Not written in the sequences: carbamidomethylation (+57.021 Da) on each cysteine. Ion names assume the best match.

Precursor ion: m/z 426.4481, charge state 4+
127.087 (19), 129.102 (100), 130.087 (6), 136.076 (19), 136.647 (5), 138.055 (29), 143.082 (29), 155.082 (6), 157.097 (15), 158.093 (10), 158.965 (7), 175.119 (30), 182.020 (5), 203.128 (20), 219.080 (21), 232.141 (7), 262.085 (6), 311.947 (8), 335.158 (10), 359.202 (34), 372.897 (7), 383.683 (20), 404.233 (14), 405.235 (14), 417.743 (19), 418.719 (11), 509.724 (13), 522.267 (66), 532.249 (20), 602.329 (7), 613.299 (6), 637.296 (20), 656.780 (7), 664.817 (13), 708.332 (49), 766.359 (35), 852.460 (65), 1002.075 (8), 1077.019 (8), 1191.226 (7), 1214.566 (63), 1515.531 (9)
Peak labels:
m/z 175.12: y1+
m/z 232.14: y2+
m/z 532.25: y6+
m/z 335.16: y7++
m/z 766.36: y8+
m/z 383.68: y8++
m/z 509.72: y10++
m/z 1214.57: y12+
m/z 664.82: y13++
m/z 157.10: b2+
m/z 158.09: y1-NH3+
m/z 522.27: b6-CH4SO+
m/z 129.10: a2+
Likeliest peptide: GVAM(ox)NPVDHPHGGGEGR
Certainty: firm, 99%
Chemical formula: C69H107N25O24S
Mass error: -0.5 ppm
Cleavages seen: 9 of 16
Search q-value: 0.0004
Observed mass: 1701.763 Da
Order taken from the database: G1-V2, A3-M4, P6-V7, D8-H9, G12-E15

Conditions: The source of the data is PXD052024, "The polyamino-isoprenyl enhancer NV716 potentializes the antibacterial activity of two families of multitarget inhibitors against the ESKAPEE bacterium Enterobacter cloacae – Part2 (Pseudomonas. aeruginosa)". The sample was taken from Pseudomonas aeruginosa BWHPSA046. Lysate (1 mg/mL) incubated with CyC32yne 200 µM or DMSO overnight; click reaction with desthiobiotin-PEG3-azide; acetone precipitation; streptavidin enrichment; in-gel trypsin digestion; nanoLC-MS/MS on Q Exactive Plus (HCD). The sample: strain: PAO1; material: total cell lysate; extract: streptavidin enrichment of desthiobiotin-clicked proteins. Protease used: trypsin. MS instrument: Q Exactive Plus. The software merged each recognised isotope cluster into one peak at charge 1.